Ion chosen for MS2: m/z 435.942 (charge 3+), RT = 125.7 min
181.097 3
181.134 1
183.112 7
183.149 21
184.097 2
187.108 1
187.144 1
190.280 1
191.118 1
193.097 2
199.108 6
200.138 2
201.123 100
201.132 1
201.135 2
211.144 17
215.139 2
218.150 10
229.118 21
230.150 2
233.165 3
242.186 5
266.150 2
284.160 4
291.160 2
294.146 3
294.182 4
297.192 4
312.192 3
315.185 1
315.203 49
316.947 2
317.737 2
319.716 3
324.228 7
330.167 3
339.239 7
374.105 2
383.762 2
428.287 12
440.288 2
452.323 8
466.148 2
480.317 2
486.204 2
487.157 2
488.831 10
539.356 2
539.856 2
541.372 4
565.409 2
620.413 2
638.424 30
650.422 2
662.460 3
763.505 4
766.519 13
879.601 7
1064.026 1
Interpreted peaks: int. TP-H2O (181.097) | int. PL-CO (183.149) | int. LT-CO (187.144) | int. TP (199.108) | y2-H2O (200.138) | a2 (201.123) | int. PL (211.144) | int. LT (215.139) | y2 (218.150) | b2 (229.118) | int. LK (242.186) | int. LTP-H2O (294.182) | y3-H2O (297.192) | int. LTP (312.192) | y3 (315.203) | y6 2+ (319.716) | int. PLL (324.228) | b3 (330.167) | int. PLK (339.239) | y7 2+ (383.762) | y4 (428.287) | int. TPLK (440.288) | int. LKPL (452.323) | y9-NH3 2+ (480.317) | y9 2+ (488.831) | y10 2+ (539.356) | y10 2+ M+1 (539.856) | y5 (541.372) | y6 (638.424) | int. PLKPLL (662.460) | y7 (766.519) | y8 (879.601)
Sequences that fit:
1. DLTPLKPLLPAK (99%)
Modifications: none
Molecular formula: C62H108N14O16
Calculated mass: 1304.8068 Da
Intensity explained: 86%
Cleavages seen: 9 of 11
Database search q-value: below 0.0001
Protein: Translocation and assembly module TamB C-terminal domain-containing protein (CT0208, Q8KFW2)

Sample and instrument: Organism(s): Chlorobaculum tepidum TLS. Conditions of this sample: material: whole cell lysate; time: 40 hours post incubation. Digested with trypsin. Which fragmentation method? HCD.